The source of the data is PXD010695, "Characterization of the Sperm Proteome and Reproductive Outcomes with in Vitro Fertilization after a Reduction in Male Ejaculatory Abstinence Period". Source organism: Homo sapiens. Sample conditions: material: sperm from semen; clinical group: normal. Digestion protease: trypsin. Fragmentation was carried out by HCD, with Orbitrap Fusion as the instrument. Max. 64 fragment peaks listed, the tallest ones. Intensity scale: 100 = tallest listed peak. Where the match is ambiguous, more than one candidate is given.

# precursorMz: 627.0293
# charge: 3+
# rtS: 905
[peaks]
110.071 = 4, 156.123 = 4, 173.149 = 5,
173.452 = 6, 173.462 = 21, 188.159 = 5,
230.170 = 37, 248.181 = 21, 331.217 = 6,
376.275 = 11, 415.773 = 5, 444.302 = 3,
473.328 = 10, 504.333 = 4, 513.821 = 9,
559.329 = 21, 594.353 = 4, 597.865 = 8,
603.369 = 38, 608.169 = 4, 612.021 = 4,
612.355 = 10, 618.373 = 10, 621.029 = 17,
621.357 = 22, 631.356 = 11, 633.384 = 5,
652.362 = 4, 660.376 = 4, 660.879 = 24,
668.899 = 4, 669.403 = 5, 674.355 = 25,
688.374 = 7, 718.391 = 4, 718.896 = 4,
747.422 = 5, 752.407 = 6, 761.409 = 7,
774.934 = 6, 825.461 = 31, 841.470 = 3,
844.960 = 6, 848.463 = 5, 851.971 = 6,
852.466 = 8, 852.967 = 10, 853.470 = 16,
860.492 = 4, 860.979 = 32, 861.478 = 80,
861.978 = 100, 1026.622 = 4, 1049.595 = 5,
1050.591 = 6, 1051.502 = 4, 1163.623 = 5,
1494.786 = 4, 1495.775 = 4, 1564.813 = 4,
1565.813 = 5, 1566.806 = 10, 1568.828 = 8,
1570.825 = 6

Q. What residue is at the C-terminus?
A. K = lysine.

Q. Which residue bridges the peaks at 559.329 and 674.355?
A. Here the gap is 115.026, a match for aspartate (D) with its residue mass of 115.027.

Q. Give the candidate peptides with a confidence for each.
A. (+229.16)-TLN(+0.98)DK(+229.16)TENQK(+229.16)
Estimated probability: 0.99
Other possibilities: none in contention

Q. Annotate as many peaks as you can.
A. 230.170 [tag ion] | 331.217 [b_1] | 376.275 [y_1] | 444.302 [b_2] | 504.333 [y_2] | 559.329 [b_3] | 594.353 [y_6-H2O^2] | 603.369 [y_6^2] | 618.373 [y_3] | 621.029 [precursor-H2O^3] | 621.357 [precursor-NH3^3] | 631.356 [b_7^2] | 652.362 [y_7-NH3^2] | 660.879 [y_7^2] | 674.355 [b_4] | 688.374 [b_8^2] | 718.391 [y_8^2] | 718.896 [y_8^2 M+1] | 747.422 [y_4] | 752.407 [b_9^2] | 774.934 [y_9^2] | 848.463 [y_5]